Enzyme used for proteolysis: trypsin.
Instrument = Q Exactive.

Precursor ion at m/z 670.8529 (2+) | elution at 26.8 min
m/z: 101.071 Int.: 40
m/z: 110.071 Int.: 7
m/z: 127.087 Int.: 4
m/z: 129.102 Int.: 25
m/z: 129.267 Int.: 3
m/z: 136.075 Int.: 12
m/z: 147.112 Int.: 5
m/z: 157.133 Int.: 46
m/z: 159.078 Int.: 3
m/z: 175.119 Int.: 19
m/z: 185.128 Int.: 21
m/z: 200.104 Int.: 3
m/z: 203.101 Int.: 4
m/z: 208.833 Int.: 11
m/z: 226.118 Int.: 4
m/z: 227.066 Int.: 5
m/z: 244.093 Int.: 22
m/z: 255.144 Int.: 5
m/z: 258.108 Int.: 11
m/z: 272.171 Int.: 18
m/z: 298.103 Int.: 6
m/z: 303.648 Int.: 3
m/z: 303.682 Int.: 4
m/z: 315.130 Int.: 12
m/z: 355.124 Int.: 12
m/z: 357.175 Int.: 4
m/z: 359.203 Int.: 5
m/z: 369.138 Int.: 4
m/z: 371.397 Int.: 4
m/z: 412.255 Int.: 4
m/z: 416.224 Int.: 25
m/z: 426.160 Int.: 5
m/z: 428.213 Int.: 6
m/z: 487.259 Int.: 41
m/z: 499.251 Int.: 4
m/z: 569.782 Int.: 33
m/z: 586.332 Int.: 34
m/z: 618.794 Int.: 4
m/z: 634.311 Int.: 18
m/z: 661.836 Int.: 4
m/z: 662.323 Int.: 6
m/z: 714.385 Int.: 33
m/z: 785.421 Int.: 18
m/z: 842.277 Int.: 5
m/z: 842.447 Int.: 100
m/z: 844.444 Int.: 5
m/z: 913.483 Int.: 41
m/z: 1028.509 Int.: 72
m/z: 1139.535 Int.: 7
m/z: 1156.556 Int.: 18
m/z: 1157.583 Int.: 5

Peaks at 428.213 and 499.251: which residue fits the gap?
They sit 71.038 apart, and that matches alanine (A) (residue mass 71.037).

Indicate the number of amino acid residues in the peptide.
Number of residues: 14.

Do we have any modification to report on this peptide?
No reportable modification.

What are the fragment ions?
175.119: y1 +R, 272.171: y2 +P, 359.203: y3 +S, 416.224: y4 +G, 487.259: y5 +A, 586.332: y6 +V, 714.385: y7 +Q, 785.421: y8 +A, 842.447: y9 +G, 913.483: y10 +A, 1028.509: y11 +D, 185.128: b2 +AL, 428.213: b4 +QD, 499.251: b5 +A, 255.144: y2-NH3, 1139.535: y12-NH3, 569.782: y12-H2O 2+, 157.133: a2, 200.104: int. AQ, 244.093: int. QD, 315.130: int. QDA, 357.175: int. LQD, 101.071: imm Q

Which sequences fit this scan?
ALQDAGAQVAGSPR (firm)

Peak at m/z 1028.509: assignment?
m/z 1028.509 is labelled y11, which refers to the last 11 residues (DAGAQVAGSPR), charge 1+.

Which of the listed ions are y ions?
y1, y2, y3, y4, y5, y6, y7, y8, y9, y10 and y11.

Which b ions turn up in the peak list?
b2, b4 and b5.

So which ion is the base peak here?
The annotation at m/z 842.447 is y9, which stands for the last 9 residues (GAQVAGSPR), charge 1+.